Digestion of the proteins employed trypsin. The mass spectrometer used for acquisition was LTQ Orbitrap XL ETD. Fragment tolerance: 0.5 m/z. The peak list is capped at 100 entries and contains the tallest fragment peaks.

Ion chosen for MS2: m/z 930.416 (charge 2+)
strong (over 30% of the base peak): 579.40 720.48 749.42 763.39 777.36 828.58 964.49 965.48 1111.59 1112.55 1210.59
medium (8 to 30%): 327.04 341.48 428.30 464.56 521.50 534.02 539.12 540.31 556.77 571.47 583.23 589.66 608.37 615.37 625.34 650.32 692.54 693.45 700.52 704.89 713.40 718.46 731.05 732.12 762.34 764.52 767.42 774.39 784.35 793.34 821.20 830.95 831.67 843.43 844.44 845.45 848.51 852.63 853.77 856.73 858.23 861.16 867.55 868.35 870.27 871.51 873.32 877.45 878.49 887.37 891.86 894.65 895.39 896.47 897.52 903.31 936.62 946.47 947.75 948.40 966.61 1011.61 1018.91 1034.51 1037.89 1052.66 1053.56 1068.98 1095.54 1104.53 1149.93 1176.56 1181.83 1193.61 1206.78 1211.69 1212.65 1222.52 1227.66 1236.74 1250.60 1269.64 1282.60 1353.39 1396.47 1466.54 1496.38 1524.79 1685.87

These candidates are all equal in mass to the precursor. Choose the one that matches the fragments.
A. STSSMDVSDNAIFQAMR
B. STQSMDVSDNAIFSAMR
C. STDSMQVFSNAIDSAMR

C, that is, STDSMQVFSNAIDSAMR. Counting the matched b and y ions gives 5 for A, 8 for B and 14 for C.

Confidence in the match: very strong, 99%
Ions assigned: y5 (579.40) | y6 (692.54) | y7 (763.39) | y8 (877.45) | y9 (964.49) | y10 (1111.59) | y11 (1210.59) | b6 (650.32) | b7 (749.42) | b8 (896.47) | b16 (1685.87) | y9-H2O (946.47) | y11-NH3 (1193.61) | y7 isotope (764.52) | y10 isotope (1112.55) | y11 isotope (1211.69)